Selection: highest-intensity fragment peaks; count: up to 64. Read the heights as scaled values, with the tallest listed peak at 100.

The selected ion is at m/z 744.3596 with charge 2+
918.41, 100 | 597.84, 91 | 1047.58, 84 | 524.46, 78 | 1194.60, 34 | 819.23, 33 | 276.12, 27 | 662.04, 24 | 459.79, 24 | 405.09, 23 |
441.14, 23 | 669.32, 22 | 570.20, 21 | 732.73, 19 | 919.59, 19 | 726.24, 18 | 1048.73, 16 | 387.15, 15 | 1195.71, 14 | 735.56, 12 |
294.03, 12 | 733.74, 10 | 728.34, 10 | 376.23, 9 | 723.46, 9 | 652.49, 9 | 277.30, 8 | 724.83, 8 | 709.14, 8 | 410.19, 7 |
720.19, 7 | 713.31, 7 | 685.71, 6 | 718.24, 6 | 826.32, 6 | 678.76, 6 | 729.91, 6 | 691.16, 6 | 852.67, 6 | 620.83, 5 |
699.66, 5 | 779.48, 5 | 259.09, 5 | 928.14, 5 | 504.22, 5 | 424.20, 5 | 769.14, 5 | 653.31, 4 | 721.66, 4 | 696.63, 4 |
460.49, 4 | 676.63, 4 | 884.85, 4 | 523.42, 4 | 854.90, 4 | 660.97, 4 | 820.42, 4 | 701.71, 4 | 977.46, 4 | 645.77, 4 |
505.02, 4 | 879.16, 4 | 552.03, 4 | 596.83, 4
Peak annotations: 294.03 is y2, 570.20 is y4, 669.32 is y5, 720.19 is b4, 819.23 is b5, 918.41 is b6, 1047.58 is b7, 1194.60 is b8, 276.12 is y2-H2O, 424.20 is y3-NH3, 441.14 is y3 or b2-H2O, 735.56 is p-H2O++, 820.42 is b5 iso1, 919.59 is b6 iso1, 1048.73 is b7 iso1, 1195.71 is b8 iso1
Proposed peptide: [TMT6plex]-DNTC[Carbamidomethyl]VVEFQF - secure, 99%
PTMs: a TMT 6/10/11-plex tag on the N-terminus and carbamidomethylation on C4 | Formula: C63[13C]4H99N14[15N]O21S | Mass error: +5.5 ppm | Bonds covered: 5 of 9 | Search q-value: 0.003 | Protein: Acetyl-CoA carboxylase 1 (ACACA, Q13085) | Protein positions: 1173-1182 | Species: Homo sapiens | Termini: one end was not made by the enzyme | Residues the ladder does not order: D1-C4, Q9-F10

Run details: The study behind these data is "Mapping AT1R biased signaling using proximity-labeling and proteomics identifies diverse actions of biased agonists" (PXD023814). The sample originates from Homo sapiens. Doxycycline-induced AT1R-APEX cells, biotin-phenol/H2O2 labeling, TCA precipitation, streptavidin enrichment, LysC/trypsin on-bead digestion, SL-TMT labeling and pooling, Sep-Pak C18; Orbitrap Fusion / Fusion Lumos LC-MS/MS. Sample details: material: cells (streptavidin-enriched proximity-labeled proteins); genotype: doxycycline-inducible AT1R-APEX overexpression; extract: biotin-streptavidin enrichment; method: TMT multiplexed labeling, Orbitrap. Protease used: trypsin. Fragmentation was carried out by CID. Fragment tolerance: 0.5 m/z.